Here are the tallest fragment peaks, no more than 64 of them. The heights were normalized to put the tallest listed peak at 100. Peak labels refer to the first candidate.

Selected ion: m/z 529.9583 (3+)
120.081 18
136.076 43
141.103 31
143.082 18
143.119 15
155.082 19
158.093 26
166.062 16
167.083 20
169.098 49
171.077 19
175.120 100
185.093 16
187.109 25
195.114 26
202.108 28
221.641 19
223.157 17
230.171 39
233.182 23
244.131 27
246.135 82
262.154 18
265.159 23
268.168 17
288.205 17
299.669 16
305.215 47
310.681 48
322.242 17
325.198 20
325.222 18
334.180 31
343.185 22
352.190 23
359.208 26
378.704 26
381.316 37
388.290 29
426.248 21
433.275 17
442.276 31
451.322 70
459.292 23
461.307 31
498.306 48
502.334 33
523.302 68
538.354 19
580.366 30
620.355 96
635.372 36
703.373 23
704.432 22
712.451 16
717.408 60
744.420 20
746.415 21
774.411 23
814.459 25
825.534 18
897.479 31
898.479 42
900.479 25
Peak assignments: 175.120 (y1 +R); 426.248 (y4 +PPG); 523.302 (y5 +P); 262.154 (y5²⁺); 620.355 (y6 +P); 310.681 (y6²⁺); 717.408 (y7 +P); 359.208 (y7²⁺); 814.459 (y8 +P); 442.276 (b1 +(+304.21)-H); 221.641 (b1²⁺); 265.159 (b2²⁺ +S); 703.373 (b4 +SS); 352.190 (b4²⁺); 774.411 (b5 +A); 158.093 (y1-NH3); 299.669 (b3-H2O²⁺); 343.185 (b4-H2O²⁺); 378.704 (b5-H2O²⁺); 746.415 (a5); 305.215 (intact tag)
ID: (+304.21)-HSSSAPPPPPPGR
Certainty: 99%
Other candidates: none in contention
Chemical formula: C64[13C]7H111N19[15N]2O20 | Explained intensity: 39% | Bond coverage: 9 of 12 | Measured neutral mass: 1586.853 Da

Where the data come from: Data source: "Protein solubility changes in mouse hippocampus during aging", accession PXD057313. The sample material stems from Mus musculus. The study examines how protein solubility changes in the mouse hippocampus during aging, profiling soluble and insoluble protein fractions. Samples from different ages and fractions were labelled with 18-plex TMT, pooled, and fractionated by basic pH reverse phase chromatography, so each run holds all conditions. The sample: run type: fraction series; material: hippocampus; fraction: 27. The sample was digested using trypsin. Acquisition details: instrument Orbitrap Exploris 480, fragmentation HCD.